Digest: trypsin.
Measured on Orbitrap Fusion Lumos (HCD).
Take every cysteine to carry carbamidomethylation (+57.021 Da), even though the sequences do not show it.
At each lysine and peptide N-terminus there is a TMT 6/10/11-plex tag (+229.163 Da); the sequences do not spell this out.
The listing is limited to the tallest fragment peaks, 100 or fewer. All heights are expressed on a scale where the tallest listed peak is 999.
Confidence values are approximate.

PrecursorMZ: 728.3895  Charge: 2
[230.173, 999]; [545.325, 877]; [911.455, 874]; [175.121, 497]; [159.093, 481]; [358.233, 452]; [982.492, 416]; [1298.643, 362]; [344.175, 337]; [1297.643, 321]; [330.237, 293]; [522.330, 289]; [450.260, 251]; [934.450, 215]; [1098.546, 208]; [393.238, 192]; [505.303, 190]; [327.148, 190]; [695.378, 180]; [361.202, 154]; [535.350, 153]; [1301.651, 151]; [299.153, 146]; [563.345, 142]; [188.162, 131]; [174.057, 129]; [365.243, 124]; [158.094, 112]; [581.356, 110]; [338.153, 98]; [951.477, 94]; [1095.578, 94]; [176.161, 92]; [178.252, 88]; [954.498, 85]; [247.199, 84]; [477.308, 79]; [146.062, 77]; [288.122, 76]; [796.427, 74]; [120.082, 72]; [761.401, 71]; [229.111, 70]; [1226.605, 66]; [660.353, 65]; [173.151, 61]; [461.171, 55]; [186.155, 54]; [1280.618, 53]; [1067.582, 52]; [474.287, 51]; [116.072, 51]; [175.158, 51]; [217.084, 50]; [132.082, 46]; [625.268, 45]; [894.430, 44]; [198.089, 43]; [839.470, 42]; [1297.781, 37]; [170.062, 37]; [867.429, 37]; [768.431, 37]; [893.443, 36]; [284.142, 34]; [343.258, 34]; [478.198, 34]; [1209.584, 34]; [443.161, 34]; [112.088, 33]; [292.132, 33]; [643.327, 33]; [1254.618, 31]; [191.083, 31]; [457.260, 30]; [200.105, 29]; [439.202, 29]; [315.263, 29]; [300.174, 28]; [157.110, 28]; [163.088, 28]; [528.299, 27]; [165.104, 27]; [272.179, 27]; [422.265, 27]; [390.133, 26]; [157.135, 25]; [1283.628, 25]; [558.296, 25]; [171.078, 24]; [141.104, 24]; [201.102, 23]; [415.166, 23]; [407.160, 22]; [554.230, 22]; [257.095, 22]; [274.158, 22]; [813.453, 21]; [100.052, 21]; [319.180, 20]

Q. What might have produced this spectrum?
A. QFW[Trp->Kynurenin]TDAIWR
Certainty: 90%

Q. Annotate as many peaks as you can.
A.
230.173: whole tag
545.325: y4
911.455: b5
175.121: y1
159.093: immonium W
358.233: b1
982.492: b6
344.175: y2-NH3
330.237: a1
934.450: y7-NH3
1098.546: y8
505.303: b2
695.378: b3
361.202: y2
158.094: y1-NH3
338.153: internal FW[Trp->Kynurenin]
951.477: y7
1095.578: b7
954.498: a6
477.308: a2
288.122: internal TDA
796.427: b4
120.082: immonium F
761.401: y6
660.353: y5
1067.582: a7
474.287: y3
217.084: internal TD
894.430: b5-NH3
768.431: a4
893.443: b5-H2O
478.198: internal W[Trp->Kynurenin]TDA
112.088: immonium R-NH3
292.132: internal W[Trp->Kynurenin]T
643.327: y5-NH3
457.260: y3-NH3
439.202: internal FW[Trp->Kynurenin]T
300.174: internal IW
157.110: y1-H2O
528.299: y4-NH3
272.179: internal IW-CO
407.160: internal W[Trp->Kynurenin]TD
554.230: internal FW[Trp->Kynurenin]TD

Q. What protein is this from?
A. Iron-sulfur cluster carrier protein (Dhaf_1985, B8FRB0), residues 136 to 144.